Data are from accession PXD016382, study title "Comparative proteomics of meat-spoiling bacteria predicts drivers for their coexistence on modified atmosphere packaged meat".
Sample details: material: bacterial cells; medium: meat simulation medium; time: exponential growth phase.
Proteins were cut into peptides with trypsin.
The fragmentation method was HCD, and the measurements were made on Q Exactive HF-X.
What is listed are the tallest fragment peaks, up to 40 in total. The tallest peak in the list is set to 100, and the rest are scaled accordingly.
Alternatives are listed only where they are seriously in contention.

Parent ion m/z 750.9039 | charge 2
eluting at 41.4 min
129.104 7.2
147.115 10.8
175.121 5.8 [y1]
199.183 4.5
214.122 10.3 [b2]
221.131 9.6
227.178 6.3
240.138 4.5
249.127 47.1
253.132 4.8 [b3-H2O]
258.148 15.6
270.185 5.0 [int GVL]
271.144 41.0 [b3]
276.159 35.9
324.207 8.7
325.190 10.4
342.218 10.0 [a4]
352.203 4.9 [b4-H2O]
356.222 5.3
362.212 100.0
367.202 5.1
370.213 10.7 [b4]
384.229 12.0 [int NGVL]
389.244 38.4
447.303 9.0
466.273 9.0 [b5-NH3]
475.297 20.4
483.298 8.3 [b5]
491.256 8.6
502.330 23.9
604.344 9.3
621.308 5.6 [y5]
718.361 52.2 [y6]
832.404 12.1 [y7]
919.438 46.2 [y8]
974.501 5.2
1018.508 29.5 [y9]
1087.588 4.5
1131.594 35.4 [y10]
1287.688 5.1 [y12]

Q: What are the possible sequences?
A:
1. VNGVLVSNPPYGER | 99%

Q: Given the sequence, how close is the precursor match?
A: The theoretical value, m/z 750.8939, yields a relative error of +13.3 ppm.